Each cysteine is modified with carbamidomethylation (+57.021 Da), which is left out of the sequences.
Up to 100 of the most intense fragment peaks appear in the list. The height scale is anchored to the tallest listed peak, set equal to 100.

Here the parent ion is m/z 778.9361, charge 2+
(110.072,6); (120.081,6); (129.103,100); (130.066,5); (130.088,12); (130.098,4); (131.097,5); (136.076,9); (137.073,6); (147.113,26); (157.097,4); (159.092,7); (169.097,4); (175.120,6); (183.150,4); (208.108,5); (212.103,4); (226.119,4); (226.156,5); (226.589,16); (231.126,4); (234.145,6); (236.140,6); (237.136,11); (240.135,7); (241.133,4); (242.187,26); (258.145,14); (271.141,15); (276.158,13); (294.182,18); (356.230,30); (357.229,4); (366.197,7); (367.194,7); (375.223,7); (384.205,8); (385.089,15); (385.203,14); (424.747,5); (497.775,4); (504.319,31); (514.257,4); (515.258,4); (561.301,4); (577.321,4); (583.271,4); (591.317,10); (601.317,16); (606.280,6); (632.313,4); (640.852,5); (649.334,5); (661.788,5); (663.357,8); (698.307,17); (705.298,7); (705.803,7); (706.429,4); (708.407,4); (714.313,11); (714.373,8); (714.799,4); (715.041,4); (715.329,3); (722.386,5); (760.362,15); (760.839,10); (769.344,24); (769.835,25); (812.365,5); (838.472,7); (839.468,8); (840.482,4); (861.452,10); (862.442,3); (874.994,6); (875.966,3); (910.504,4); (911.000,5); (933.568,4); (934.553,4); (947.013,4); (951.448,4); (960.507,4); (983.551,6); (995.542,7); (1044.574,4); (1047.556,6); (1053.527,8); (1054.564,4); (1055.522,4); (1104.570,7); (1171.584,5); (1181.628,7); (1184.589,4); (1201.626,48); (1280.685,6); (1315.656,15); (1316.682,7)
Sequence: IKNPGSVNQDPIFK
Posterior probability: 99%
Alternatives: n/a
Modifications: none; Molecular formula: C70H113N19O21; Intensity explained: 40%; Bond coverage: 10 of 13; Measured neutral mass: 1555.858 Da; Termini: one end was not made by the enzyme; Residues the ladder does not order: N8-D10, P11-I12
What each peak is:
147.113,y1
294.182,y2
504.319,y4
861.452,y7
960.507,y8
1047.556,y9
1104.570,y10
1201.626,y11
601.317,y11++
1315.656,y12
722.386,y13++
242.187,b2
356.230,b3
1053.527,b10
129.103,y1-H2O
130.088,y1-NH3
1184.589,y11-NH3
649.334,y12-H2O++
120.081,imm. F

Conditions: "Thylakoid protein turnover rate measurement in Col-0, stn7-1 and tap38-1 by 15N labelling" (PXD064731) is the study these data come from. Organism: Arabidopsis thaliana. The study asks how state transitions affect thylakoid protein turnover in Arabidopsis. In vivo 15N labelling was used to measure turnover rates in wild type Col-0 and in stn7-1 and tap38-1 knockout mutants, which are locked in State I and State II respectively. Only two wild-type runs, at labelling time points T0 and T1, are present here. Sample conditions: strain: Col-0; genotype: wild type; treatment: 15N metabolic labelling. Proteins were cut into peptides with trypsin. Recorded with HCD fragmentation (instrument: Orbitrap Exploris 240).